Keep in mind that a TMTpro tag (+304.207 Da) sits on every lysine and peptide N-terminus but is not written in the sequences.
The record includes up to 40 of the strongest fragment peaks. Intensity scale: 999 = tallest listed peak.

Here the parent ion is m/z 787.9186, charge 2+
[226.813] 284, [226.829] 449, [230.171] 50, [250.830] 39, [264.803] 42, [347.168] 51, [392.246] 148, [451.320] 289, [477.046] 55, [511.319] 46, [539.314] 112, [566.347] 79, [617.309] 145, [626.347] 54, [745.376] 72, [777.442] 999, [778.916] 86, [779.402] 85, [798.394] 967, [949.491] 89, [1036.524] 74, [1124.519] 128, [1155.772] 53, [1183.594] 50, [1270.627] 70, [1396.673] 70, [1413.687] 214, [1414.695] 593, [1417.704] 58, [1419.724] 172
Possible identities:
1. SFSGDPNDK	99%
Elemental formula: C56[13C]14H109N13[15N]4O23
Calculated monoisotopic mass: 1573.8233 Da
Cleavages seen: 6 of 8
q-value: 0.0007
From protein: Serine protease/subtilase (Bd1283, Q6MNH2)
Measured neutral mass: 1573.823 Da
Identified fragments:
ion	m/z
b1	392.246
y1	451.320
a2	511.319
b2	539.314
y2	566.347
b3	626.347
y4	777.442
precursor-H2O++	778.916
precursor-NH3++	779.402
b5	798.394
y6	949.491
y7	1036.524
b8	1124.519
y8	1183.594

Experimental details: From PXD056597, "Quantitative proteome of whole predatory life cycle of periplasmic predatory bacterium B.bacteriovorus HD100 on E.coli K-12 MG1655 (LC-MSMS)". Organism of origin: Bdellovibrio bacteriovorus HD100. Sample conditions: strain: HD100 and K-12 MG1655; material: cell pellet; genotype: wild type; medium: Ca/HEPES buffer. The peptides come from proteins digested with trypsin. Instrument | Orbitrap Fusion Lumos.